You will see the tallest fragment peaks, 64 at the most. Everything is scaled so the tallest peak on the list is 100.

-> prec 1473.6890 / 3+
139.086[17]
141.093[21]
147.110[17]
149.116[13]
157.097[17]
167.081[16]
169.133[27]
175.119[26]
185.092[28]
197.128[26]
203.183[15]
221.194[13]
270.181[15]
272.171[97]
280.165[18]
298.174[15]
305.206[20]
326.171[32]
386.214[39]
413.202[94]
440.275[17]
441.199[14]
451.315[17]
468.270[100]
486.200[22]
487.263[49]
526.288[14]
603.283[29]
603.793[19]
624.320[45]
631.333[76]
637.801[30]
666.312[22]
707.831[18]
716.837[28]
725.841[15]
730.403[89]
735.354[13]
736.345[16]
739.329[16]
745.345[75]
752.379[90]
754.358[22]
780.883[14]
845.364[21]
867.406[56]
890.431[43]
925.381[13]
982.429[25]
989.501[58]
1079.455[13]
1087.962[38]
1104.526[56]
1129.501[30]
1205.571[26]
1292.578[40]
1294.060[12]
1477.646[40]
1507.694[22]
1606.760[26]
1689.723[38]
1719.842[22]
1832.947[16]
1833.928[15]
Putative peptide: [+304.2054]-YYVC[+57.0215]VDTSGTGVLLPSIDPVEC[+57.0215]PDGQYFN[+0.9840]DQHTNPR (99%)
Mods: an iTRAQ 8-plex tag on the N-terminus, carbamidomethylation on C4, carbamidomethylation on C22 and deamidation on N29
Calculated mass: 4418.0414 Da
Explained intensity: 78%
Protein: Peritrophin-44-like protein (C7M84_008578, A0A423T995)
Neutral mass: 4418.045 Da
Order not fixed by the main ion series: S8-G11, P15-D18, P19-E21, P23-D24, G25-Q26
Peak annotations:
- 157.10: internal-GV
- 167.08: internal-PS-H2O
- 169.13: internal-PV-CO
- 175.12: y1
- 185.09: internal-PS
- 197.13: internal-PV
- 270.18: internal-GVL
- 272.17: y2
- 280.17: internal-LPS-H2O
- 298.17: internal-LPS
- 326.17: internal-IDP
- 386.21: y3
- 413.20: internal-PSID
- 440.28: a1
- 441.20: internal-DPVE
- 468.27: b1
- 486.20: internal-PVEC[+57.0215]
- 487.26: y4
- 624.32: y5
- 631.33: b2
- 730.40: b3
- 735.35: y6-NH3
- 739.33: y12^2+
- 752.38: y6
- 845.36: y14^2+
- 867.41: y7
- 890.43: b4
- 925.38: y15^2+
- 982.43: y8
- 989.50: b5
- 1079.46: y18-NH3^2+
- 1087.96: y18^2+
- 1104.53: b6
- 1129.50: y9
- 1205.57: b7
- 1292.58: y10
- 1294.06: y22^2+
- 1477.65: y12
- 1507.69: b11
- 1606.76: b12
- 1689.72: y14
- 1719.84: b13
- 1832.95: b14

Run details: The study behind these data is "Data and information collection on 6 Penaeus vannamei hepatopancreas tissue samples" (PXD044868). Organism of origin: Penaeus vannamei. The sample: material: hepatopancreas; treatment: white spot syndrome virus infection; time: 12 h post infection. Proteolysis: trypsin. Recorded on Q Exactive HF.